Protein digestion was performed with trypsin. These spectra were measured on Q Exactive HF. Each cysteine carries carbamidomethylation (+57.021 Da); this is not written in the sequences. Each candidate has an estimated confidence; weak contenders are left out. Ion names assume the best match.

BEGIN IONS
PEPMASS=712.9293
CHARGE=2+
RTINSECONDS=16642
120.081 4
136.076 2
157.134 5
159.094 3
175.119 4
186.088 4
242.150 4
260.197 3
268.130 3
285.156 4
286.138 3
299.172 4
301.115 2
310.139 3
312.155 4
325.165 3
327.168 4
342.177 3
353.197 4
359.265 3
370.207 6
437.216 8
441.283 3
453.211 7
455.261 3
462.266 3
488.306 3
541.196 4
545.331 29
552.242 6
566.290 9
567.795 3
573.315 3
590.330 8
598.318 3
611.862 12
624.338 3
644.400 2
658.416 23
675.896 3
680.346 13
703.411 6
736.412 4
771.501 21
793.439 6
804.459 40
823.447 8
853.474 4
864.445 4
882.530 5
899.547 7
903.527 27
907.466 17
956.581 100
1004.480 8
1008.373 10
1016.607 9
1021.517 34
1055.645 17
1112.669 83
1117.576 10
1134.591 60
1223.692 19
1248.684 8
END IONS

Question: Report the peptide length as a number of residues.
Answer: The peptide has 14 residues.

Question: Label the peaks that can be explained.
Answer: y2 = 260.197 | y3 = 359.265 | y4 = 488.306 | y5 = 545.331 | y6 = 658.416 | y7 = 771.501 | y8 = 899.547 | y9 = 956.581 | y10 = 1055.645 | y11 = 1112.669 | b4 = 370.207 | y8-NH3 = 882.530 | y8-H2O++ = 441.283 | y12-NH3 = 1223.692 | y12-H2O++ = 611.862 | a2 = 157.134 | internal-QG = 186.088 | internal-LQ = 242.150 | internal-GEV-H2O = 268.130 | internal-QGV = 285.156 | internal-GEV = 286.138 | internal-LQG = 299.172 | internal-QGVG = 342.177

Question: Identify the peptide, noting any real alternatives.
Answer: ALQGVGQLIGEVLK
Match confidence: very high
Probable second peptide in the scan: DTLQEANDILNNLKDFDR [z=3] - y1 = 175.119 | y3 = 437.216 | y4 = 552.242 | y7 = 907.466 | y9 = 1134.591